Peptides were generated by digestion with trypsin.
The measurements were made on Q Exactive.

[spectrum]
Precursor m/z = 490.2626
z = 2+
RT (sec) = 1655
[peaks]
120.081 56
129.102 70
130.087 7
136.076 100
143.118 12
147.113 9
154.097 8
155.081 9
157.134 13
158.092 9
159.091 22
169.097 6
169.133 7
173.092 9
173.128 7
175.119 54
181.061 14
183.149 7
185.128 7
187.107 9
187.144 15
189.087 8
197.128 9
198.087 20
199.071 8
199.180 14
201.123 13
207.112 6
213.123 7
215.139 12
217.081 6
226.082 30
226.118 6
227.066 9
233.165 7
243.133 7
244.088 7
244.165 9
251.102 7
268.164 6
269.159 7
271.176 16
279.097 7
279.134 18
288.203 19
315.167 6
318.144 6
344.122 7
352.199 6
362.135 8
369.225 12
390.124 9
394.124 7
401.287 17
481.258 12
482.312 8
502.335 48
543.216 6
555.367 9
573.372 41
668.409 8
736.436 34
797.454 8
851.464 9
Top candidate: QDYATILR
How sure: firm, 99%
Elemental formula: C43H70N12O14 | Monoisotopic mass: 978.5134 Da | Precursor mass error: -2.9 ppm | Intensity explained: 49% | Bonds covered: 7 of 7 | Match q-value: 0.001 | Neutral mass: 978.511 Da
Peak labels: 175.119 y1 +R, 288.203 y2 +L, 401.287 y3 +I, 502.335 y4 +T, 573.372 y5 +A, 736.436 y6 +Y, 851.464 y7 +D, 158.092 y1-NH3, 271.176 y2-NH3, 555.367 y5-H2O, 226.082 b2-H2O, 227.066 b2-NH3, 481.258 parent-H2O++, 155.081 int. AT-H2O, 173.092 int. AT, 187.144 int. TI-CO, 197.128 int. TI-H2O, 215.139 int. TI, 251.102 int. DY-CO, 279.097 int. DY, 136.076 imm. Y